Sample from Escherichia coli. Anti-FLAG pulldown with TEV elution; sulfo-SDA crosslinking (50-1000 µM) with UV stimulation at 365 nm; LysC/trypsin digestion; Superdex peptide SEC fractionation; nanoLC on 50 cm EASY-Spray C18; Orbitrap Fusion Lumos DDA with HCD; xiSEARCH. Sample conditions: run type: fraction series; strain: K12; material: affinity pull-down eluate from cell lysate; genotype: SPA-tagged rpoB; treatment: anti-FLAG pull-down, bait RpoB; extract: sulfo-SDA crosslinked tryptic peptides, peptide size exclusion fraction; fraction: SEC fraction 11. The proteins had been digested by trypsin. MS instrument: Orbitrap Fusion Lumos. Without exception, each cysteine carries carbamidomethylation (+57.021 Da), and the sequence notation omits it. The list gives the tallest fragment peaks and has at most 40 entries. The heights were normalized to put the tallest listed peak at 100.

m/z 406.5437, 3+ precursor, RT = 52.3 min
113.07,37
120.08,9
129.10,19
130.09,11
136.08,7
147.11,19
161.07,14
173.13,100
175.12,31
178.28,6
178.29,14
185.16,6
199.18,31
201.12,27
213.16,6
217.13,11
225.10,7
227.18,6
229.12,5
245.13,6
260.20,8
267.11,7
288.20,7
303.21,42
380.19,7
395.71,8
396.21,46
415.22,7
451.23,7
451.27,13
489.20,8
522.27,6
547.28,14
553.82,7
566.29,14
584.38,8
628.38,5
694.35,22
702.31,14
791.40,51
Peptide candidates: {"GMLSHWM[Oxidation]VIK": 0.90}
Error: -0.3 ppm; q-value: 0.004; Protein: Hydrogenase-2 large chain (hybC, P0ACE1); Species: Escherichia coli
Ions assigned:
mz,ion
129.10,y1-H2O
130.09,y1-NH3
147.11,y1
161.07,a2
260.20,y2
415.22,y6++
628.38,y5-CH4SO